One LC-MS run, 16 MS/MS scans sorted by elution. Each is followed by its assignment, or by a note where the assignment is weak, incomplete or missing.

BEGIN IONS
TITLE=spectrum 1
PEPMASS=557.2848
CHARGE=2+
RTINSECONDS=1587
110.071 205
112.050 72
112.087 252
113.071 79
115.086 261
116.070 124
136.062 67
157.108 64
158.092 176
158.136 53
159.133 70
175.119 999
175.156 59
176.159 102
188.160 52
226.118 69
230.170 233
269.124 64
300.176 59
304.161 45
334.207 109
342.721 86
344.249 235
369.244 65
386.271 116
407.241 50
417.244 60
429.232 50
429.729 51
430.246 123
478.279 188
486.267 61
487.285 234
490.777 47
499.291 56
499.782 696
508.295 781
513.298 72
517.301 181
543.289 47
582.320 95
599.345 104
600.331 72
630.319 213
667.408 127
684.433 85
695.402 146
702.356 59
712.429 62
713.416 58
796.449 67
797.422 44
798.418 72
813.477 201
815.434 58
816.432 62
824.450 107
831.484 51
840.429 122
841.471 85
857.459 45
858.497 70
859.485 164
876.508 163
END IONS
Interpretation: [TMT6plex]-RSGS[Phospho]LER - 0.98
Error: +0.7 ppm
Matched intensity: 39%
Order not shown by the fragments: S2-S4
Ions assigned: 112.087 (immonium R-NH3); 157.108 (y1-H2O); 158.092 (y1-NH3); 175.119 (y1); 230.170 (intact tag); 300.176 (b4-H3PO4++); 304.161 (y2); 386.271 (b1); 417.244 (y3); 486.267 (y4-H3PO4); 508.295 (precursor-H3PO4++); 513.298 (b3-NH3); 543.289 (y5-H3PO4); 599.345 (b4-H3PO4); 630.319 (y6-H3PO4); 712.429 (b5-H3PO4); 841.471 (b6-H3PO4)

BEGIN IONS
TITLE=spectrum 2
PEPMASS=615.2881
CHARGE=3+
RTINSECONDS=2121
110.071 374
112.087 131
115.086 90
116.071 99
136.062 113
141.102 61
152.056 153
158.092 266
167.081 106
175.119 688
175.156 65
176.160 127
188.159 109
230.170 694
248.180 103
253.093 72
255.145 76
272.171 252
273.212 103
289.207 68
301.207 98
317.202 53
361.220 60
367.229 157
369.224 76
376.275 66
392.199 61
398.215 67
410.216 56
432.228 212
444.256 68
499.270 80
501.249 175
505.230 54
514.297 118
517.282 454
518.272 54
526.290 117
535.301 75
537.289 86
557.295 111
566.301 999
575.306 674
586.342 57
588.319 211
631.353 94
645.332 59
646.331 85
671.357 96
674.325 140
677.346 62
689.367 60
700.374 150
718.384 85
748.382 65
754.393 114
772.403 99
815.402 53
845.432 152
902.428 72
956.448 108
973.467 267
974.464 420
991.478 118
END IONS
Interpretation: [TMT6plex]-TADAPSEPAAS[Phospho]PHQR - 0.98
Error: -2.2 ppm
Matched intensity: 34%
Source protein: Protein FAM171A1 (FAM171A1, Q5VUB5)
Protein's organism: Homo sapiens
Order not shown by the fragments: T1-D3, P5-S6, E7-S11, P12-Q14
Ions assigned: 110.071 (immonium H); 112.087 (immonium R-NH3); 158.092 (y1-NH3); 175.119 (y1); 230.170 (intact tag); 499.270 (b3-H2O); 517.282 (b3); 537.289 (y4); 588.319 (b4); 677.346 (y6-H3PO4); 748.382 (y7-H3PO4); 754.393 (b6-H2O); 772.403 (b6); 845.432 (y8-H3PO4)

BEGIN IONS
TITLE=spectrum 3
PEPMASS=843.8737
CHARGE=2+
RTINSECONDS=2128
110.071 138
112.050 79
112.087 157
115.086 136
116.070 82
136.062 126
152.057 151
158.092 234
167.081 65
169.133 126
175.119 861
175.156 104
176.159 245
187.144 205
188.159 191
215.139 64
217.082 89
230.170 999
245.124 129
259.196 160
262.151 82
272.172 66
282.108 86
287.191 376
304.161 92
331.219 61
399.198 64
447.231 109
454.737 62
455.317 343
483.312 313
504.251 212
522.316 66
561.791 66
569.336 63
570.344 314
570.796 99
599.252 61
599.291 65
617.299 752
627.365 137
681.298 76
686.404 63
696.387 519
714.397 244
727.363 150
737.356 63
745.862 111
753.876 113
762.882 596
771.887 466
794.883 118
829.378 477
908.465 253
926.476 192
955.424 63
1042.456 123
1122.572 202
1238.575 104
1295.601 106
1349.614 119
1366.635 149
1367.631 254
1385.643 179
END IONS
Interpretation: [TMT6plex]-GPVSGS[Phospho]PDSM[Oxidation]NASR - 0.75 / [TMT6plex]-GPVSGSPDS[Phospho]M[Oxidation]NASR - 0.25
The fragments leave the site open.
Source protein: Inhibitor of nuclear factor kappa-B kinase subunit beta (IKBKB, O14920)
Protein's organism: Homo sapiens
Ions assigned (top candidate): 112.087 (immonium R-NH3); 158.092 (y1-NH3); 175.119 (y1); 230.170 (intact tag); 245.124 (y2-NH3); 259.196 (a1); 262.151 (y2); 287.191 (b1); 447.231 (y4); 455.317 (a3); 483.312 (b3); 570.344 (b4); 617.299 (y6-CH4SO); 627.365 (b5); 681.298 (y6); 696.387 (b6-H3PO4); 794.883 (precursor-H3PO4++); 829.378 (y8-CH4SO); 908.465 (b8-H3PO4)

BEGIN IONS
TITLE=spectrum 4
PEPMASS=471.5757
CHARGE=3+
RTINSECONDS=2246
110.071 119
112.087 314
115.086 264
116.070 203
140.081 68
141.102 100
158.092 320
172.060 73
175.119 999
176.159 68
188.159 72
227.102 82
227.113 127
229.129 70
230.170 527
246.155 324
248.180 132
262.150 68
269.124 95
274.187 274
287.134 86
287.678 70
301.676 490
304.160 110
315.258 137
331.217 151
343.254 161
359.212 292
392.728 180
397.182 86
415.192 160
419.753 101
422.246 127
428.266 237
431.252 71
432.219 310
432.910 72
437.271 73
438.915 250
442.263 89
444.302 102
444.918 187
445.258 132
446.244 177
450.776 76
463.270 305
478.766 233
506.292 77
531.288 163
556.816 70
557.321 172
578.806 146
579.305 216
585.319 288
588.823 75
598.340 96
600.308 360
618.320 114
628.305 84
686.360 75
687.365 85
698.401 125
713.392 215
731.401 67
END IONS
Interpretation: [TMT6plex]-ESRIS[Phospho]VQER - 0.99
Error: +2.1 ppm
Matched intensity: 54%
Source protein: Tumor necrosis factor receptor superfamily member 5 (CD40, P25942)
Protein's organism: Homo sapiens
Order not shown by the fragments: I4-S5
Ions assigned: 112.087 (immonium R-NH3); 158.092 (y1-NH3); 175.119 (y1); 230.170 (intact tag); 287.134 (y2-NH3); 301.676 (b3++); 304.160 (y2); 331.217 (a1); 359.212 (b1); 392.728 (b5-H3PO4++); 397.182 (y6-H2O++); 415.192 (y3-NH3); 432.219 (y3); 438.915 (precursor-H3PO4+++); 442.263 (b6-H3PO4++); 446.244 (b2); 478.766 (y8-H3PO4++); 506.292 (b7-H3PO4++); 531.288 (y4); 585.319 (b3-NH3); 600.308 (y5-H3PO4); 698.401 (b4-NH3); 713.392 (y6-H3PO4)

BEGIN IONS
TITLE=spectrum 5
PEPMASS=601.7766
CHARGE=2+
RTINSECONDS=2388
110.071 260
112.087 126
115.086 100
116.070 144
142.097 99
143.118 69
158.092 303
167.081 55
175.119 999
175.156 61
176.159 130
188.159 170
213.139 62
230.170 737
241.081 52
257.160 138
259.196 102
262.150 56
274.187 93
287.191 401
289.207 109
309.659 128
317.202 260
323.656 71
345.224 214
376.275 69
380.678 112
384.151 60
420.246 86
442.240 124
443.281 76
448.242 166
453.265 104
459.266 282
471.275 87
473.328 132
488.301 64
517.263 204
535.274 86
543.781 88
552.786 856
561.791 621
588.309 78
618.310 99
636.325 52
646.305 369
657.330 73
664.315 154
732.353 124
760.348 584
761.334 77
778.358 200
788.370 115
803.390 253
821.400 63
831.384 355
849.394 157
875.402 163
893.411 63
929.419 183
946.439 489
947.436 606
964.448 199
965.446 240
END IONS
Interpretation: [TMT6plex]-SMS[Phospho]ENAVR - 0.99
Error: +1.8 ppm
Matched intensity: 49%
Source protein: Mitochondrial fission factor (MFF, Q9GZY8)
Protein's organism: Homo sapiens
Order not shown by the fragments: none
Ions assigned: 112.087 (immonium R-NH3); 158.092 (y1-NH3); 175.119 (y1); 230.170 (intact tag); 257.160 (y2-NH3); 274.187 (y2); 289.207 (a1); 317.202 (b1); 345.224 (y3); 420.246 (a2); 442.240 (y4-NH3); 448.242 (b2); 459.266 (y4); 517.263 (b3-H3PO4); 552.786 (precursor-H3PO4++); 588.309 (y5); 646.305 (b4-H3PO4); 657.330 (y6-H3PO4); 760.348 (b5-H3PO4); 788.370 (y7-H3PO4); 831.384 (b6-H3PO4)

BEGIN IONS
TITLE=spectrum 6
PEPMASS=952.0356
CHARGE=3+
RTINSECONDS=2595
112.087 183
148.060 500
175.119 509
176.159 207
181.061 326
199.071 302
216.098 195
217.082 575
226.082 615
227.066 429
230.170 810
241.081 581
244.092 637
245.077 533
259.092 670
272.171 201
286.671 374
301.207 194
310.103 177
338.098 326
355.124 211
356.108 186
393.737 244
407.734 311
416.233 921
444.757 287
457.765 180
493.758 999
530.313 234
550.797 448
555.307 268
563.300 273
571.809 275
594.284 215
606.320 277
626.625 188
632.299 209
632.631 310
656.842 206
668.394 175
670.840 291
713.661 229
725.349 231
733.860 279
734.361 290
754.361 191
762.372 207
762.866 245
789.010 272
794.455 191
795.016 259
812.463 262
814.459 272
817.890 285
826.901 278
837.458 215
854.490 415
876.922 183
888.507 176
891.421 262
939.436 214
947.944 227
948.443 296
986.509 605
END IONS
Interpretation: [TMT6plex]-ADRLEGDRS[Phospho]EGS[Phospho]GQENENEDEE - 0.90
Error: +1.2 ppm
Matched intensity: 35%
Source protein: DDB1- and CUL4-associated factor 6 (DCAF6, Q58WW2)
Protein's organism: Homo sapiens
Order not shown by the fragments: L4-E5, G6-D7, S9-E21
Ions assigned: 112.087 (immonium R-NH3); 148.060 (y1); 230.170 (intact tag); 259.092 (y2-H2O); 286.671 (b3++); 301.207 (b1); 407.734 (b5++); 416.233 (b2); 493.758 (b7++); 555.307 (b3-NH3); 563.300 (b8-NH3++); 571.809 (b8++); 606.320 (b9-H3PO4++); 668.394 (b4-NH3); 670.840 (b10-H3PO4++); 814.459 (b5); 986.509 (b7)

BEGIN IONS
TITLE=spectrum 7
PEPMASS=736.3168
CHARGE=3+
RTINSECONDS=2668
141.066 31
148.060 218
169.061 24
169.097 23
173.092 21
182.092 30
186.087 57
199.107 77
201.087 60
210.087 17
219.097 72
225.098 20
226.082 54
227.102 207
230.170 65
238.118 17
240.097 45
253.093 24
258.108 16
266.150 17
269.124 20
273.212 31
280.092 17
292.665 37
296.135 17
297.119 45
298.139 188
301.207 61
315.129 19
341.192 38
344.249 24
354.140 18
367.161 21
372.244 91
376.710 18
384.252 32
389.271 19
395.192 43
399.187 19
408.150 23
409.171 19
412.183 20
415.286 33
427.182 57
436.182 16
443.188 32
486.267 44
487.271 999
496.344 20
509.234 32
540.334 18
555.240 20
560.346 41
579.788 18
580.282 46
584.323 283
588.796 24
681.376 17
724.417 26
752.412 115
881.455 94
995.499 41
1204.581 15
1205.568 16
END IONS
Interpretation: [TMT6plex]-AADPPAENSS[Phospho]APEAEQGGAE - 0.65 / [TMT6plex]-AADPPAENS[Phospho]SAPEAEQGGAE - 0.35
The fragments leave the site open.
Source protein: Y-box-binding protein 1 (YBX1, P67809)
Protein's organism: Homo sapiens
Ions assigned (top candidate): 148.060 (y1); 169.097 (int(PA)); 186.087 (int(QG)); 199.107 (int(PE-CO)); 201.087 (y2-H2O); 219.097 (y2); 227.102 (int(PE)); 230.170 (intact tag); 258.108 (y3-H2O); 266.150 (int(PPA)); 273.212 (a1); 298.139 (int(PAE)); 301.207 (b1); 315.129 (y4-H2O); 344.249 (a2); 372.244 (b2); 395.192 (int(PPAE)); 412.183 (int(PAEN)); 427.182 (int(PEAE)); 443.188 (y5-H2O); 487.271 (b3); 509.234 (int(PPAEN)); 555.240 (int(PEAEQ)); 584.323 (b4); 681.376 (b5); 724.417 (a6); 752.412 (b6); 881.455 (b7); 995.499 (b8)

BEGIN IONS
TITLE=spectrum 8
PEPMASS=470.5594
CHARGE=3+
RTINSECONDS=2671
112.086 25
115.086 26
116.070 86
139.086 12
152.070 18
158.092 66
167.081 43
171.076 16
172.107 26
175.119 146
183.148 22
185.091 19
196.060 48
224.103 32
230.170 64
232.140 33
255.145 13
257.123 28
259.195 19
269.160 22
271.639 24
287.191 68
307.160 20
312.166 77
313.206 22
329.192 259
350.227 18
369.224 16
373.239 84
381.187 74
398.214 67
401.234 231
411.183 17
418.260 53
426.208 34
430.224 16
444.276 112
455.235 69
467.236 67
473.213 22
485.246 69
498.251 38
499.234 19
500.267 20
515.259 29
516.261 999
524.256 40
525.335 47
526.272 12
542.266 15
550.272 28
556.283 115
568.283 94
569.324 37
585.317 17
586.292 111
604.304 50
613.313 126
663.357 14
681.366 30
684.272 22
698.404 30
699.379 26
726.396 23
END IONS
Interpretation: [TMT6plex]-GNDPLTSS[Phospho]PGR - 0.95
Error: +0.9 ppm
Matched intensity: 64%
Source protein: DNA replication licensing factor MCM2 (MCM2, P49736)
Protein's organism: Homo sapiens
Order not shown by the fragments: T6-S8
Ions assigned: 112.086 (immonium R-NH3); 158.092 (y1-NH3); 175.119 (y1); 230.170 (intact tag); 232.140 (y2); 259.195 (a1); 287.191 (b1); 312.166 (y3-NH3); 329.192 (y3); 373.239 (a2); 398.214 (y4-H3PO4); 401.234 (b2); 485.246 (y5-H3PO4); 498.251 (b3-H2O); 499.234 (b3-NH3); 516.261 (b3); 585.317 (a4); 586.292 (y6-H3PO4); 613.313 (b4); 684.272 (y6); 698.404 (a5); 699.379 (y7-H3PO4); 726.396 (b5)

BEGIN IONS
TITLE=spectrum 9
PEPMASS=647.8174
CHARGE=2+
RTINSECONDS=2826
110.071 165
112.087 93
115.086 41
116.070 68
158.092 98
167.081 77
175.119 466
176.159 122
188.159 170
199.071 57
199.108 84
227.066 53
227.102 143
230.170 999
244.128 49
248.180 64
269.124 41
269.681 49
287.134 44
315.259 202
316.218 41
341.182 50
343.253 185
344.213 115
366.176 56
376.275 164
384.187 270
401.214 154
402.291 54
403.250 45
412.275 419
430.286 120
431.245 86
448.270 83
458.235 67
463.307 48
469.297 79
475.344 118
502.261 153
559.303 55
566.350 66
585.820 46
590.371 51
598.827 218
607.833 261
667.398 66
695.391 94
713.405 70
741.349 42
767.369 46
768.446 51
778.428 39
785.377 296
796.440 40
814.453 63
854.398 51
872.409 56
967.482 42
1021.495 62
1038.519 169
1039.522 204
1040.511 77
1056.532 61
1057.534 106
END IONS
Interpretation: [TMT6plex]-LS[Phospho]PGETPER - 0.99
Error: +2.6 ppm
Matched intensity: 50%
Source protein: Phostensin (PPP1R18, Q6NYC8)
Protein's organism: Homo sapiens
Order not shown by the fragments: P3-E5, P7-E8
Ions assigned: 112.087 (immonium R-NH3); 158.092 (y1-NH3); 175.119 (y1); 230.170 (intact tag); 287.134 (y2-NH3); 315.259 (a1); 343.253 (b1); 384.187 (y3-NH3); 401.214 (y3); 412.275 (b2-H3PO4); 502.261 (y4); 566.350 (b4-H3PO4); 598.827 (precursor-H3PO4++); 695.391 (b5-H3PO4); 767.369 (y7-H2O); 785.377 (y7); 796.440 (b6-H3PO4); 854.398 (y8-H3PO4)

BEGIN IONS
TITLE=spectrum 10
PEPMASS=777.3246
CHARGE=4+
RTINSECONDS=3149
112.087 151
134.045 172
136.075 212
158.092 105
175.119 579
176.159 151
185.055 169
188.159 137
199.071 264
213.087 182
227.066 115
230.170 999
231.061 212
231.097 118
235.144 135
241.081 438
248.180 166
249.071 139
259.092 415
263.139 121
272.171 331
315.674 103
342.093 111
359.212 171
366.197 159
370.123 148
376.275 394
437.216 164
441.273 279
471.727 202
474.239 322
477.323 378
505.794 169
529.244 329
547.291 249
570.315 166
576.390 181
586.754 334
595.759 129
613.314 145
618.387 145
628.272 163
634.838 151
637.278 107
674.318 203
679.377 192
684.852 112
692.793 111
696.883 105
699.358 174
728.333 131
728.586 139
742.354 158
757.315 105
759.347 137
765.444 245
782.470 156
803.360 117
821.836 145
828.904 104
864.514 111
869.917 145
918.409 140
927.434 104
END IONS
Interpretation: [TMT6plex]-EDRENS[Phospho]DDT[Phospho]EEEEEEVSYK[TMT6plex]R - 0.99
Error: -1.6 ppm
Matched intensity: 44%
Source protein: Zinc finger protein 652 (ZNF652, Q9Y2D9)
Protein's organism: Homo sapiens
Order not shown by the fragments: E4-N5, S6-E11, S17-K19
Ions assigned: 112.087 (immonium R-NH3); 136.075 (immonium Y); 158.092 (y1-NH3); 175.119 (y1); 230.170 (intact tag); 315.674 (b3++); 359.212 (b1); 437.216 (b5++); 441.273 (y5++); 471.727 (b6-H3PO4++); 474.239 (b2); 505.794 (y6++); 529.244 (b7-H3PO4++); 570.315 (y7++); 586.754 (b8-H3PO4++); 613.314 (b3-NH3); 634.838 (y8++); 699.358 (y9++); 742.354 (b4-NH3); 765.444 (y4-NH3); 782.470 (y4); 864.514 (y5-NH3); 869.917 (y12-H3PO4++); 927.434 (y13-H3PO4++)

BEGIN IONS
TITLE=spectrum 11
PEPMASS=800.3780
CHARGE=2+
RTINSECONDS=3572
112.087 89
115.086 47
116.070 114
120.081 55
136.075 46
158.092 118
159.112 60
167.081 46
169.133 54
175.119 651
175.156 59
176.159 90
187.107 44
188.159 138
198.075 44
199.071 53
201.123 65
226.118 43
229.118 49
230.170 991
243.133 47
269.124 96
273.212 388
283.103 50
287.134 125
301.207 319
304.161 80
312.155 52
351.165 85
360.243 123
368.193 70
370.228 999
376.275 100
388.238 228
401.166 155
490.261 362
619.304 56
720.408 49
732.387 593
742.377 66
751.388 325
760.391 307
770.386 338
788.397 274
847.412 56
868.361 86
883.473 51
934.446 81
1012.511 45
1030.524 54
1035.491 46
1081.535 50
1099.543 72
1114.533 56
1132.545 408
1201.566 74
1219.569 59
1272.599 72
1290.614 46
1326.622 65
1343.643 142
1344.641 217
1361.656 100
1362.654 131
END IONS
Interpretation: [TMT6plex]-AS[Phospho]PTSDIESVER - 0.99
Error: +1.4 ppm
Matched intensity: 68%
Source protein: DDB1- and CUL4-associated factor 5 (DCAF5, Q96JK2)
Protein's organism: Homo sapiens
Order not shown by the fragments: S9-V10
Ions assigned: 112.087 (immonium R-NH3); 158.092 (y1-NH3); 159.112 (int(SV-CO)); 175.119 (y1); 187.107 (int(SV)); 201.123 (int(DI-CO)); 229.118 (int(DI)); 230.170 (intact tag); 243.133 (int(IE)); 273.212 (a1); 287.134 (y2-NH3); 301.207 (b1); 304.161 (y2); 370.228 (b2-H3PO4); 401.166 (int(PTSD)); 490.261 (y4); 619.304 (y5); 732.387 (y6); 751.388 (precursor-H3PO4++); 770.386 (b6-H3PO4); 847.412 (y7); 868.361 (b6); 883.473 (b7-H3PO4); 934.446 (y8); 1012.511 (b8-H3PO4); 1035.491 (y9); 1099.543 (b9-H3PO4); 1114.533 (y10-H2O); 1132.545 (y10); 1201.566 (y11-H3PO4)

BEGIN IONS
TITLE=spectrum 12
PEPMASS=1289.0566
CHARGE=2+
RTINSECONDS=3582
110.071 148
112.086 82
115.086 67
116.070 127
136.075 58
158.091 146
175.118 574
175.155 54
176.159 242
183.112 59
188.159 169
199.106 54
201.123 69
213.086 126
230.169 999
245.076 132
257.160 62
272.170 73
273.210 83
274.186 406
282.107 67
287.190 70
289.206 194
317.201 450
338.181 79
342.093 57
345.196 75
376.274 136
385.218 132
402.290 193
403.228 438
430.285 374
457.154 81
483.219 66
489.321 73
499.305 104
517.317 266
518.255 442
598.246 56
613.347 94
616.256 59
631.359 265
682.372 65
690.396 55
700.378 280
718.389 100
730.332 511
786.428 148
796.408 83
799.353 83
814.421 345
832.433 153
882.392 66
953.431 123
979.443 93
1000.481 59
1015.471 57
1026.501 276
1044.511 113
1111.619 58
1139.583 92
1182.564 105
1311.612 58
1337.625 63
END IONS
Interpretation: [TMT6plex]-SLSNSNPDIS[Phospho]GTPTS[Phospho]PDDEVR - 0.40 / [TMT6plex]-SLSNSNPDISGT[Phospho]PTS[Phospho]PDDEVR - 0.30 / [TMT6plex]-SLSNSNPDIS[Phospho]GT[Phospho]PTSPDDEVR - 0.20 / [TMT6plex]-SLSNSNPDISGTPT[Phospho]S[Phospho]PDDEVR - 0.10
The fragments leave the site open.
Source protein: Dedicator of cytokinesis protein 7 (DOCK7, Q96N67)
Protein's organism: Homo sapiens
Ions assigned (top candidate): 112.086 (immonium R-NH3); 158.091 (y1-NH3); 175.118 (y1); 183.112 (int(LS-H2O)); 199.106 (int(TP)); 201.123 (int(LS)); 213.086 (int(PD)); 230.169 (intact tag); 245.076 (int(DE)); 257.160 (y2-NH3); 274.186 (y2); 289.206 (a1); 317.201 (b1); 385.218 (y3-H2O); 402.290 (a2); 403.228 (y3); 430.285 (b2); 457.154 (int(PDDE)); 489.321 (a3); 499.305 (b3-H2O); 517.317 (b3); 518.255 (y4); 613.347 (b4-H2O); 616.256 (y5-NH3); 631.359 (b4); 690.396 (a5); 700.378 (b5-H2O); 718.389 (b5); 730.332 (y6); 799.353 (y7-H3PO4); 814.421 (b6-H2O); 832.433 (b6); 1026.501 (b8-H2O); 1044.511 (b8); 1139.583 (b9-H2O)

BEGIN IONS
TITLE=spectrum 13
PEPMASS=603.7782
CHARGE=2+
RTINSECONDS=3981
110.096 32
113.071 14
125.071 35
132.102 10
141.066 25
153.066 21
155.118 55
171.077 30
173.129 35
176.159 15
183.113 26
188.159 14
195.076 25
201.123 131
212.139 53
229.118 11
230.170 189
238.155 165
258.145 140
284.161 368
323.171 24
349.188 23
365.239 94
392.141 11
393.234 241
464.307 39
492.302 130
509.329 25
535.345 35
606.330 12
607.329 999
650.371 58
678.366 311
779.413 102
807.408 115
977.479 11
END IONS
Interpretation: [TMT6plex]-YVDAETS[Phospho]L - 0.75 / [TMT6plex]-YVDAET[Phospho]SL - 0.20
The fragments leave the site open.
Source protein: Sodium bicarbonate cotransporter 3 (SLC4A7, Q9Y6M7)
Protein's organism: Homo sapiens
Ions assigned (top candidate): 132.102 (y1); 201.123 (y2-H3PO4); 230.170 (intact tag); 365.239 (a1); 393.234 (b1); 464.307 (a2); 492.302 (b2); 607.329 (b3); 650.371 (a4); 678.366 (b4); 779.413 (a5); 807.408 (b5); 977.479 (b7-H3PO4)

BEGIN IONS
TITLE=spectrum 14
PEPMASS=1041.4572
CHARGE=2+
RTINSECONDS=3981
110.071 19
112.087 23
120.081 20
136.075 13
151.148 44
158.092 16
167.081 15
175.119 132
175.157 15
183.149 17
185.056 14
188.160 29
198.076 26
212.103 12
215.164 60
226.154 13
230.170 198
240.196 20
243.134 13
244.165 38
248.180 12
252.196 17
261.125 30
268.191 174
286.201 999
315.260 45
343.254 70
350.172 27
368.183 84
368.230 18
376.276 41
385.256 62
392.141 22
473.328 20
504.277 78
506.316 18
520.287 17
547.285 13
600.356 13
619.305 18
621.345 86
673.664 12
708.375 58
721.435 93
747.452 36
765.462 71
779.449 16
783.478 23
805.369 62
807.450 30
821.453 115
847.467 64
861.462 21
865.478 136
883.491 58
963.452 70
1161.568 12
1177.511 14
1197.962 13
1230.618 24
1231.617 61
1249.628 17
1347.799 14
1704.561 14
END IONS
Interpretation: [TMT6plex]-LYDSVS[Phospho]STDGEDSLER - 0.40 / [TMT6plex]-LYDSVSS[Phospho]TDGEDSLER - 0.35 / [TMT6plex]-LYDSVSST[Phospho]DGEDSLER - 0.20
The fragments leave the site open.
Source protein: Neurabin-1 (PPP1R9A, Q9ULJ8)
Protein's organism: Homo sapiens
Ions assigned (top candidate): 112.087 (immonium R-NH3); 136.075 (immonium Y); 158.092 (y1-NH3); 175.119 (y1); 230.170 (intact tag); 315.260 (a1); 343.254 (b1); 504.277 (y4); 506.316 (b2); 619.305 (y5); 621.345 (b3); 708.375 (b4); 779.449 (a5); 805.369 (y7); 807.450 (b5)

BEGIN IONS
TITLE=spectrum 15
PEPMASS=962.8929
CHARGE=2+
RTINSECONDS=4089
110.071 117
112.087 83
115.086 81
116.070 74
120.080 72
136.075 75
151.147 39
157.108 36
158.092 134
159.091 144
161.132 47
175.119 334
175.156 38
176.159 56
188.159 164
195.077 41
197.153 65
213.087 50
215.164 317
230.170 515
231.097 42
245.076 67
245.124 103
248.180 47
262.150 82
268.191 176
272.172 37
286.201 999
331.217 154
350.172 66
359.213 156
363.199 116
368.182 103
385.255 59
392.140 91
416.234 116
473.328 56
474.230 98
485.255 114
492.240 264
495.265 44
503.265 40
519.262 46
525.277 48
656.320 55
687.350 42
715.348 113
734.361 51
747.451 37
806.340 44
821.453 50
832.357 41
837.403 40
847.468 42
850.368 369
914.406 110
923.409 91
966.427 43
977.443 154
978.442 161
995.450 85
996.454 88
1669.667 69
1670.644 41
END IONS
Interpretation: [TMT6plex]-EGST[Phospho]EFDWGDETSR - 0.90 / [TMT6plex]-EGS[Phospho]TEFDWGDETSR - 0.05
The fragments leave the site open.
Error: -0.7 ppm
Matched intensity: 46%
Source protein: Protein capicua homolog (CIC, Q96RK0)
Protein's organism: Homo sapiens
Order not shown by the fragments: T4-D7, W8-D10
Ions assigned (top candidate): 112.087 (immonium R-NH3); 120.080 (immonium F); 157.108 (y1-H2O); 158.092 (y1-NH3); 159.091 (immonium W); 175.119 (y1); 230.170 (intact tag); 245.124 (y2-NH3); 262.150 (y2); 331.217 (a1); 359.213 (b1); 363.199 (y3); 416.234 (b2); 474.230 (y4-H2O); 485.255 (b3-H2O); 492.240 (y4); 503.265 (b3); 715.348 (b5-H3PO4); 832.357 (y7-H2O); 850.368 (y7); 977.443 (b7-H3PO4); 978.442 (b7-H3PO4 iso1)

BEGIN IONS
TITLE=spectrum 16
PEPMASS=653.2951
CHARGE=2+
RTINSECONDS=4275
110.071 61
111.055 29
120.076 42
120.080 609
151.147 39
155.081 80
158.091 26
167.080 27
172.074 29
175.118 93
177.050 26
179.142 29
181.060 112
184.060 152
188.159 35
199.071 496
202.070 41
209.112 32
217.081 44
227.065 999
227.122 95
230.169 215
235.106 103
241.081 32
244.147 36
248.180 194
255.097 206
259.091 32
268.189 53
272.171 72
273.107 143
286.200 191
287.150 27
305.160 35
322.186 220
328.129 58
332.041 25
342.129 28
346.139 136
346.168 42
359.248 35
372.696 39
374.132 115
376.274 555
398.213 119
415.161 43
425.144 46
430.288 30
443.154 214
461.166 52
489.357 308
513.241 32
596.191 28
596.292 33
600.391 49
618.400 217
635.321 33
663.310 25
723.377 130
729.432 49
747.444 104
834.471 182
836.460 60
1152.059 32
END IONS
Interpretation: [Acetyl]-S[Phospho]DFSEELK[TMT6plex] - 0.99
Error: +1.2 ppm
Matched intensity: 56%
Source protein: TATA box-binding protein-associated factor RNA polymerase I subunit A (TAF1A, Q15573)
Protein's organism: Homo sapiens
Order not shown by the fragments: S1-F3
Ions assigned: 120.080 (immonium F); 199.071 (int(SE-H2O)); 217.081 (int(SE)); 227.065 (b2-H3PO4); 230.169 (intact tag); 235.106 (int(FS)); 241.081 (int(EE-H2O)); 259.091 (int(EE)); 359.248 (y1-NH3); 374.132 (b3-H3PO4); 376.274 (y1); 461.166 (b4-H3PO4); 489.357 (y2); 600.391 (y3-H2O); 618.400 (y3); 729.432 (y4-H2O); 747.444 (y4); 834.471 (y5)

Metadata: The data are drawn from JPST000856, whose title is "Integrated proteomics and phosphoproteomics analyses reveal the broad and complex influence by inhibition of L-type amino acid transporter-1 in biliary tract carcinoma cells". The sample was sourced from Homo sapiens. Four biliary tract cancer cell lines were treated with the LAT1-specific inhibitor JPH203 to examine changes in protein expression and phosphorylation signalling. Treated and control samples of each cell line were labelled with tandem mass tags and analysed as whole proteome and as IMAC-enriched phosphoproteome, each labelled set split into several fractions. Conditions of this sample: strain: KKU-100; material: biliary tract cancer cells; extract: IMAC phosphopeptide enrichment. The peptides come from proteins digested with trypsin. Acquired on Q Exactive.